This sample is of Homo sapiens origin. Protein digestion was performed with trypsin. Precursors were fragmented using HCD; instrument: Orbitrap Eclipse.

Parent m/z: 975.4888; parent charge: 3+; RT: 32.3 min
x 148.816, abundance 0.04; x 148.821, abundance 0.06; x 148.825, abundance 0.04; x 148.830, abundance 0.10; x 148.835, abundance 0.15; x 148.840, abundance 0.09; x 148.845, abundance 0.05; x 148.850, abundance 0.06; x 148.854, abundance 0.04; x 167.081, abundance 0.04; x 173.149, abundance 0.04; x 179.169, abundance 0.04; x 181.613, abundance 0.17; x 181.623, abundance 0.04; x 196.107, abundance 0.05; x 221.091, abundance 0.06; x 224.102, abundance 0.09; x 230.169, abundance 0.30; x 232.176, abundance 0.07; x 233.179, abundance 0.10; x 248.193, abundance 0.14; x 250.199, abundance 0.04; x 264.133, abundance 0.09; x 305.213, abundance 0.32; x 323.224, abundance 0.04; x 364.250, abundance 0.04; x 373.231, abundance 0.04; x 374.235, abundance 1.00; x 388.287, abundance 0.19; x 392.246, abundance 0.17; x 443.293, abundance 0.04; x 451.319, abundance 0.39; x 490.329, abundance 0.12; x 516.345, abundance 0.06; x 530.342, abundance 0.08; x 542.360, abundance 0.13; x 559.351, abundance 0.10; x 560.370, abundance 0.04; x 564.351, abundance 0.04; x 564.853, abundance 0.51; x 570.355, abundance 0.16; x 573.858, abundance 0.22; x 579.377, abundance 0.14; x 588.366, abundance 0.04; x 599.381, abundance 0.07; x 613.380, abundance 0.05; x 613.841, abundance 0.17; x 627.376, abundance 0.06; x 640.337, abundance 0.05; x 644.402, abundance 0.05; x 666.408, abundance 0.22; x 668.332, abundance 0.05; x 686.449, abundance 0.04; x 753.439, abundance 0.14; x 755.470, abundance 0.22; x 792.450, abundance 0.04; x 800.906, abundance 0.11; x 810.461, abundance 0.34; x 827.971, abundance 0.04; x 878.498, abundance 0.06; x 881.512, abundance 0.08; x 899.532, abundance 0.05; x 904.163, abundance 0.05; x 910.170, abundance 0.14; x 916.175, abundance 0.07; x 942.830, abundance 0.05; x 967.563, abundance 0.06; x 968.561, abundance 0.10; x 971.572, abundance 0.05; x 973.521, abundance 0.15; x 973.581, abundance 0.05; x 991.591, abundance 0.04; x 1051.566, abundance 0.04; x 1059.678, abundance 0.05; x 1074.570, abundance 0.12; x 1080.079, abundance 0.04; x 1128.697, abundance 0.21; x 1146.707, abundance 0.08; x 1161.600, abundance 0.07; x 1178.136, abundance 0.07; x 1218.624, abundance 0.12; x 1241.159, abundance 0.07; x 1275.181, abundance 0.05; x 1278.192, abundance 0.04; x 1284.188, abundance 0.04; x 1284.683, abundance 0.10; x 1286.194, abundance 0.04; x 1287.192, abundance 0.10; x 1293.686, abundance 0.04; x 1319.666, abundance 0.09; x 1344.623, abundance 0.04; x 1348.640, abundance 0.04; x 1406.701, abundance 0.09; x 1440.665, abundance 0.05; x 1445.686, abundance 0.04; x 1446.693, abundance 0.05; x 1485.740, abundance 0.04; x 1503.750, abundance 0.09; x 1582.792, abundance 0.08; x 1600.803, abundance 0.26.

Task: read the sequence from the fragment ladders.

The 3+ precursor at m/z 975.4888 corresponds to a neutral mass of 2923.445 Da.

With water plus a proton (19.018) as the starting point, the y ladder from the C-terminus reads:
y1 451.319: +432.301 = K(+304.21)
y2 579.377: +128.058 = Q
y3 666.408: +87.031 = S
y4 753.439: +87.031 = S
y5 810.461: +57.022 = G
y6 973.521: +163.060 = Y
y7 1074.570: +101.049 = T
y8 1161.600: +87.030 = S
y9 1218.624: +57.024 = G
y10 1319.666: +101.042 = T
y11 1406.701: +87.035 = S
y12 1503.750: +97.049 = P
y13 1600.803: +97.053 = P
Last y ion to MH+: 1323.65 = an unread stretch

Putting the steps together: [1323.65 Da]PPSTGSTYGSSQK[TMTpro]. This is not a full sequence.

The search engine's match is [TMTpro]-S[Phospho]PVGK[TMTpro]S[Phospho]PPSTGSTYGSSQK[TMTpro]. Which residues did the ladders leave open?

Gap 1323.65 -> [TMTpro]-S[Phospho]PVGK[TMTpro]S[Phospho] (1323.649)
Whole peptide: calculated 2923.455 Da, measured 2923.445.

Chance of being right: 99%
Annotated peaks:
y1 451.32
y5 810.46
cleaved tag 305.21
y13 1600.80
y3 666.41
b6-H3PO4++ 613.84
b3-H3PO4 570.36
y6 973.52
y4 753.44
y2 579.38
y9 1218.62
y7 1074.57
y13++ 800.91
y11 1406.70
y12 1503.75
y10 1319.67
b5-H3PO4++ 530.34
y13-H2O 1582.79
y8 1161.60
y18-H3PO4++ 1178.14
b4-H3PO4 627.38
a3 640.34
b3 668.33
parent-H3PO4+++ 942.83
b5-H3PO4 1059.68
y15-H3PO4++ 1051.57
int(PVGK[TMTpro]) 686.45
y16-H3PO4++ 1080.08
y5-H2O 792.45
y12-H2O 1485.74